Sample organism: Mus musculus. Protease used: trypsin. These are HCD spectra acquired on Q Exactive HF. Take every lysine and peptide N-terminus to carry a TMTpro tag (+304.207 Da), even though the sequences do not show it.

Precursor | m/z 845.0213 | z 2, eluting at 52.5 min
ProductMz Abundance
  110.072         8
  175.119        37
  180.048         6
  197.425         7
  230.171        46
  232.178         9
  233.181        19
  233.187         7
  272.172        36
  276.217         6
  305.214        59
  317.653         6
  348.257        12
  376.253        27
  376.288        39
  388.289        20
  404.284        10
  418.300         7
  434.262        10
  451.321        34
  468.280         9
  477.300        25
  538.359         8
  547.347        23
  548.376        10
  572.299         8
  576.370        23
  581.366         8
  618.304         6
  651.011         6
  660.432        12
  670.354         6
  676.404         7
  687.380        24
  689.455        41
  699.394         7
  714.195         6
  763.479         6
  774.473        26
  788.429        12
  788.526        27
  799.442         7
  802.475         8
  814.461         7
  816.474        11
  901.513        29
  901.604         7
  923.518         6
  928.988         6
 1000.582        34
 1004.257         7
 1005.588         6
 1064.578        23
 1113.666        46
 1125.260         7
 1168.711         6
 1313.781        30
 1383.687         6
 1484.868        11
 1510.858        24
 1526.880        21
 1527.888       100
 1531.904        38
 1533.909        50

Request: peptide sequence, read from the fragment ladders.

The precursor appears at m/z 845.0213 with charge 2+; its neutral mass is 1688.028 Da.

Take water plus a proton (19.018) as the start and read the y series from the C-terminus:
y1 175.119: +156.101 = R
y? 687.380: +512.261 = unidentified residues
y? 788.429: +101.049 = T
y? 901.513: +113.084 = L/I
y? 1000.582: +99.069 = V
y? 1113.666: +113.084 = L/I
y? 1313.781: +200.115 = possibly L/I + S, or T + V (order not shown)
What is left from the last y ion to MH+: 375.25 = A with the terminal +304.21

Here is the b series, read from the N-terminus and starting from a proton (1.007):
b1 376.253: +375.246 = A with the terminal +304.21
b2 477.300: +101.047 = T
b3 576.370: +99.070 = V
b4 689.455: +113.085 = L/I
b5 788.526: +99.071 = V
b6 901.604: +113.078 = L/I

Reading, N- to C-terminus: ATVLVLT[gap 512.261]R (unresolved stretches are given as masses). Each L may be isoleucine.

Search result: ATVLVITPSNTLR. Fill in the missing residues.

PSNTL weighs 512.259, for the gap of 512.261.
Whole peptide: calculated 1688.016 Da, measured 1688.028.

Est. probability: 99%
Identified fragments:
305.214  cleaved tag
1113.666  y10+
689.455  b4+
175.119  y1+
1000.582  y9+
1313.781  y12+
901.513  y8+
788.526  b5+
376.253  b1+
477.300  b2+
687.380  y6+
576.370  b3+
788.429  y7+
348.257  a1+
548.376  a3+
901.604  b6+
670.354  y6-NH3+